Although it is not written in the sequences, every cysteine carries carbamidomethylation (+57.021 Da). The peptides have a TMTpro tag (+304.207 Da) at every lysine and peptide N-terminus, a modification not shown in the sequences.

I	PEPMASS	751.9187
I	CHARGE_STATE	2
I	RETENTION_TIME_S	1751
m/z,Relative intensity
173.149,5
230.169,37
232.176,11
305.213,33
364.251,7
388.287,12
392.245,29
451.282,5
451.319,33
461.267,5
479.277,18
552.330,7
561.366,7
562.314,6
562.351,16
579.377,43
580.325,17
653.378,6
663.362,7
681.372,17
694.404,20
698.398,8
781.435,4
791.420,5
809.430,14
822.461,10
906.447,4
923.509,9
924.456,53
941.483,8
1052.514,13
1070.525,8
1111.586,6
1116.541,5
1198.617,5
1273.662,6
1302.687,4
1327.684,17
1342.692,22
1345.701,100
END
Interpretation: SSTTQDQK
Posterior probability: 99%
Modified residues: only the fixed ones | Monoisotopic mass: 1501.8233 Da | Bonds covered: 7 of 7 | Organism: Mus musculus | Stretches of unproven order: none
Fragment matches: 451.319 is y1 +K; 579.377 is y2 +Q; 694.404 is y3 +D; 822.461 is y4 +Q; 923.509 is y5 +T; 1111.586 is y7 +ST; 392.245 is b1 +S; 479.277 is b2 +S; 580.325 is b3 +T; 681.372 is b4 +T; 809.430 is b5 +Q; 924.456 is b6 +D; 1052.514 is b7 +Q; 561.366 is y2-H2O; 562.351 is y2-NH3; 461.267 is b2-H2O; 562.314 is b3-H2O; 663.362 is b4-H2O; 791.420 is b5-H2O; 906.447 is b6-H2O; 364.251 is a1; 451.282 is a2; 552.330 is a3; 653.378 is a4; 781.435 is a5; 305.213 is tag ion

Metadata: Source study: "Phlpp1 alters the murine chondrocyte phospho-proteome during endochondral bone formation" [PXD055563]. The sample comes from Mus musculus. Sample conditions: material: chondrocytes; extract: total protein (unenriched); fraction: 11. Proteolysis was carried out with trypsin. Instrument used: Orbitrap Fusion Lumos.